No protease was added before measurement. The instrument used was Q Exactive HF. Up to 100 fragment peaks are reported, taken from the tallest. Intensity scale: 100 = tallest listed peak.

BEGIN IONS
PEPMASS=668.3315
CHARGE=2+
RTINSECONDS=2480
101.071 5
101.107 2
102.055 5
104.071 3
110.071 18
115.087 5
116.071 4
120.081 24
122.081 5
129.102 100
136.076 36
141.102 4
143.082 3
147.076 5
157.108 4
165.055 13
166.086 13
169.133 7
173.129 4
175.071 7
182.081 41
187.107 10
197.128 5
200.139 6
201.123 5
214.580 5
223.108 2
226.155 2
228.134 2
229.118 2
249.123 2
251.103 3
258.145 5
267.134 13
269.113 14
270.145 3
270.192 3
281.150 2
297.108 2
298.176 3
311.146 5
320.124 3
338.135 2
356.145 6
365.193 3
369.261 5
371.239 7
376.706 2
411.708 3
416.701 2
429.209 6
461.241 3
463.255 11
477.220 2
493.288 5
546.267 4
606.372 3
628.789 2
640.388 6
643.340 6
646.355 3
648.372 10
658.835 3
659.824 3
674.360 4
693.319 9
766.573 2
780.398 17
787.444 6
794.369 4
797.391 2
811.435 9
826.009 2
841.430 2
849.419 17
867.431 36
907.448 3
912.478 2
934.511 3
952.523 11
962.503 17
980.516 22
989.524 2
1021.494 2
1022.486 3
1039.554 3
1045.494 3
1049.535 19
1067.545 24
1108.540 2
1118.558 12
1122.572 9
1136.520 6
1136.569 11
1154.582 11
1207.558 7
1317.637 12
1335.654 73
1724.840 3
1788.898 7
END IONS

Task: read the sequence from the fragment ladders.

Converting the precursor at m/z 668.3315 (2+) to neutral mass gives 1334.648 Da.

Starting from water plus a proton (19.018), the y series reads from the C-terminus:
y1 182.081: +163.063 = Y
y2 269.113: +87.032 = S
y3 356.145: +87.032 = S
y? 693.319: +337.174 = an unresolved gap
y? 794.369: +101.050 = T
y? 907.448: +113.079 = L/I
y? 1022.486: +115.038 = D
y? 1136.520: +114.034 = N
y? 1207.558: +71.038 = A
Final y -> MH+: 128.10 = K

b series | from N-terminus | start H+ (1.007):
b2 200.139: +199.132 = a gap that fits A + K (order open)
b4 429.209: +229.070 = a gap that fits D + N (order open)
b6 643.340: +214.131 = a gap that fits L/I + T (order open)
b7 780.398: +137.058 = H
b8 867.431: +87.033 = S
b9 980.516: +113.085 = L/I
b10 1067.545: +87.029 = S
b11 1154.582: +87.037 = S
Spacing between the final b ion and MH+ minus water: 163.06 = Y

The match is KANDLTHSLSSY (calculated mass 1334.647 Da). The masses do not tell L from I, so that choice is not read from the ladders.

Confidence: 0.99
Peak assignments: 182.081 = y1 +Y; 269.113 = y2 +S; 356.145 = y3 +S; 693.319 = y6 +HSL; 794.369 = y7 +T; 907.448 = y8 +L; 1022.486 = y9 +D; 1136.520 = y10 +N; 1207.558 = y11 +A; 200.139 = b2 +KA; 429.209 = b4 +ND; 643.340 = b6 +LT; 780.398 = b7 +H; 867.431 = b8 +S; 980.516 = b9 +L; 1067.545 = b10 +S; 1154.582 = b11 +S; 251.103 = y2-H2O; 338.135 = y3-H2O; 849.419 = b8-H2O; 962.503 = b9-H2O; 1049.535 = b10-H2O; 1136.569 = b11-H2O; 101.107 = a1; 952.523 = a9; 1039.554 = a10; 1335.654 = precursor; 110.071 = immonium H; 136.076 = immonium Y